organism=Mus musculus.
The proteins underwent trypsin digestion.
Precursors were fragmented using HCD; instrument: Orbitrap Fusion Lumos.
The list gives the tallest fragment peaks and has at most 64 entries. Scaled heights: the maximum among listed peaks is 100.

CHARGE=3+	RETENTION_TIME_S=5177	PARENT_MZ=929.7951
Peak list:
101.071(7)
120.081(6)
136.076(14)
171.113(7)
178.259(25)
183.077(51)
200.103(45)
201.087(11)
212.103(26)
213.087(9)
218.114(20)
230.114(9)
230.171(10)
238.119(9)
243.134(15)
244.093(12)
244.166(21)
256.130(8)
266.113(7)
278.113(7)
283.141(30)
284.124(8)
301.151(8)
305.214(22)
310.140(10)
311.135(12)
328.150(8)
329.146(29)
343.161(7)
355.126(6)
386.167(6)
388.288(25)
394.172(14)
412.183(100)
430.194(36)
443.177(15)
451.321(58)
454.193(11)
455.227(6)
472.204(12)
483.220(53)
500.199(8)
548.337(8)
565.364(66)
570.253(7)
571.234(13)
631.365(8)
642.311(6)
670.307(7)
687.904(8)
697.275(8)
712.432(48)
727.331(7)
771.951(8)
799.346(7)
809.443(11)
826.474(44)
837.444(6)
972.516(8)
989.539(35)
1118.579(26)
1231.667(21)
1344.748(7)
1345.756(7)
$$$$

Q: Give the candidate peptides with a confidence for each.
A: [+42.0106]-SAQTASGPTEDQVEILEYNFNK[+304.2071] 99%

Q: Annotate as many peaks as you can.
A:
101.071 imm Q
120.081 imm F
136.076 imm Y
183.077 b2-H2O
200.103 internal AQ
201.087 b2
212.103 internal QT-H2O
230.114 internal QT
238.119 internal GPT-H2O
243.134 internal EI
244.093 internal DQ
256.130 internal GPT
278.113 internal YN
301.151 a3
305.214 whole tag
310.140 internal PTE-H2O
311.135 b3-H2O
328.150 internal PTE
329.146 b3
343.161 internal DQV
412.183 b4-H2O
430.194 b4
443.177 internal PTED
451.321 y1
472.204 internal EDQV
483.220 b5-H2O
548.337 y2-NH3
565.364 y2
570.253 b6-H2O
571.234 b6-NH3
670.307 internal PTEDQV
712.432 y3
809.443 y4-NH3
826.474 y4
972.516 y5-NH3
989.539 y5
1118.579 y6
1231.667 y7
1344.748 y8
1345.756 y8 iso1

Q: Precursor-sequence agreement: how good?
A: Calculation gives m/z 929.7930, hence an error of +2.3 ppm.

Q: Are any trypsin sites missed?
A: The peptide contains none.

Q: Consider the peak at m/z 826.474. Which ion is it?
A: m/z 826.474 is assigned as y4, that is, the last 4 residues (NFNK), charge 1+.